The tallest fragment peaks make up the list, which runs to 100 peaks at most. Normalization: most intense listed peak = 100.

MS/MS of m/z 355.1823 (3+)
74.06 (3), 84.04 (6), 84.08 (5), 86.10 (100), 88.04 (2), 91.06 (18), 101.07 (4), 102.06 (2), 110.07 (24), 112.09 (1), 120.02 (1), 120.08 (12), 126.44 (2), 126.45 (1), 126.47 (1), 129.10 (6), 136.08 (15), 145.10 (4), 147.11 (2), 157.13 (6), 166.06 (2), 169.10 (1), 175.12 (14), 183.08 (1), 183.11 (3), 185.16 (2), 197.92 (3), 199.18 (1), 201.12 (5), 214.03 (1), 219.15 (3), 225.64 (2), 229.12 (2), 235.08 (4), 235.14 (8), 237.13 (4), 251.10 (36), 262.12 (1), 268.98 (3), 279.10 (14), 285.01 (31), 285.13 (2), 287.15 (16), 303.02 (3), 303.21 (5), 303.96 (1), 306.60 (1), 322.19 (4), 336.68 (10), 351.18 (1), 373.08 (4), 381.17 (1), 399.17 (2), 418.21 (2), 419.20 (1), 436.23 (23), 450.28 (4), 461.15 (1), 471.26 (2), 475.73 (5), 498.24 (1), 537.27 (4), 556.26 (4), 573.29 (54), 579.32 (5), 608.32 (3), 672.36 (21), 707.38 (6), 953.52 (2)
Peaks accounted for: 175.12 = y1 +R, 322.19 = y2 +F, 436.23 = y3 +N, 573.29 = y4 +H, 287.15 = y4++, 672.36 = y5 +V, 336.68 = y5++, 418.21 = y6++ +Y, 475.73 = y7++ +D, 229.12 = b2 +LD, 419.20 = y3-NH3, 556.26 = y4-NH3, 201.12 = a2, 237.13 = internal VH, 251.10 = internal DY-CO, 262.12 = internal NF, 279.10 = internal DY, 351.18 = internal VHN, 399.17 = internal HNF, 498.24 = internal VHNF, 86.10 = immonium L/I, 88.04 = immonium D, 110.07 = immonium H, 112.09 = immonium R-NH3, 120.08 = immonium F, 136.08 = immonium Y
Putative IDs:
* LDYVHNFR [near certain]
PTMs: none | Chemical formula: C49H70N14O13 | Calculated monoisotopic mass: 1062.5247 Da | Precursor error: +0.4 ppm | Bond coverage: 7 of 7 | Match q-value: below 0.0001 | Observed mass: 1062.525 Da | Stretches of unproven order: none

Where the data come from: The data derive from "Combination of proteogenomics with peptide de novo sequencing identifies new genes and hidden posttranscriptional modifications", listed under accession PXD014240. Sample origin: Sordaria macrospora. Recorded for this sample: strain: R19027 (wild type); genotype: wild type; genome: PRJNA391581; material: mycelium; time: 7 days; medium: BMM liquid medium; method: trypsin digestion, pH 8. The protease used was trypsin.